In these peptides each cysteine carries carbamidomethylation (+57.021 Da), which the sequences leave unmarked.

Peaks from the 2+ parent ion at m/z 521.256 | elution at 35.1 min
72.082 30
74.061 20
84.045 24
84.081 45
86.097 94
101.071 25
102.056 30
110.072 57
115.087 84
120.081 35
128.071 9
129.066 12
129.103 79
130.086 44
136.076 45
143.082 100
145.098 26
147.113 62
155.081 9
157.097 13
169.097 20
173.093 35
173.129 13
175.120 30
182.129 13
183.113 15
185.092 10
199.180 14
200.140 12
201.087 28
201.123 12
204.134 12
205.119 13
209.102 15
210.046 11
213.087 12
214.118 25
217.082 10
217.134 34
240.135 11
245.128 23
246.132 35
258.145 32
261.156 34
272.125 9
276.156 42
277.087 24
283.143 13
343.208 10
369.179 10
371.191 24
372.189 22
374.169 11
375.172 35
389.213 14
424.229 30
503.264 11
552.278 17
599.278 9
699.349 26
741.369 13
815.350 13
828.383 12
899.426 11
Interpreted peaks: 84.05 Imm-E-H2O, 84.08 Imm-K-NH3, 101.07 Imm-Q, 102.06 Imm-E, 115.09 a2, 120.08 Imm-F, 129.10 y1-H2O, 130.09 y1-NH3, 136.08 Imm-Y, 143.08 b2, 147.11 y1, 214.12 b3, 261.16 y2, 272.13 int(AAE), 372.19 y3-NH3, 389.21 y3, 552.28 y4, 699.35 y5, 828.38 y6, 899.43 y7
Proposed peptides:
1. AAAEFYQNK, firm
Mods: none
Molecular formula: C47H68N12O15
Calculated mass: 1040.4927 Da
Bond coverage: 7 of 8
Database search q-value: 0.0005
Protein: Protein tyrosine phosphatase-like protein egg-3 (egg-3, Q20402)
Protein positions: 147-155
Neutral mass: 1040.497 Da

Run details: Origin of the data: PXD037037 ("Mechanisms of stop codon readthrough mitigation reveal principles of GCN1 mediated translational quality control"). Species listed for the study: Caenorhabditis elegans and Homo sapiens. Proteolysis was carried out with trypsin. Acquisition details: instrument Q Exactive HF, fragmentation HCD.